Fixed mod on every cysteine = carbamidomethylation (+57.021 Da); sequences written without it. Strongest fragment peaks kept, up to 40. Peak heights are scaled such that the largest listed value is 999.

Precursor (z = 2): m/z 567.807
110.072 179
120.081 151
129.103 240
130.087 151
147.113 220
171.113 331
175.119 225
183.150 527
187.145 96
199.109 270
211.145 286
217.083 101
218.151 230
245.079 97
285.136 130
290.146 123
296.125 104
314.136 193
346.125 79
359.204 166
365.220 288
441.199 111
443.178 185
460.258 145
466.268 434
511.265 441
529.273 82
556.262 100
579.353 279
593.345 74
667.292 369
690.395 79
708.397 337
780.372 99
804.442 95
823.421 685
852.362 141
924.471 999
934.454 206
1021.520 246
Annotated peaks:
y1 +K	147.113
y2 +A	218.151
y3 +F	365.220
y4 +T	466.268
y5 +I	579.353
y6 +E	708.397
y7 +D	823.421
y8 +T	924.471
y9 +P	1021.520
y9++	511.265
b2 +LP	211.145
b5 +TDE	556.262
y1-H2O	129.103
y1-NH3	130.087
a2	183.150
int PT-CO	171.113
int PT	199.109
int TD	217.083
int DE	245.079
int PTD-H2O	296.125
int PTD	314.136
int TDE	346.125
int PTDE	443.178
immonium F	120.081
Top hit: LPTDEITFAK
Confidence in the match: very strong, 99%
Elemental formula: C52H83N11O17
Intensity explained: 75%
From protein: Steryl-sulfatase (STS, P08842)
Organism: Homo sapiens
Observed mass: 1133.599 Da
Stretches of unproven order: none

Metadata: The sample was obtained from Homo sapiens. Peptides were fragmented with HCD.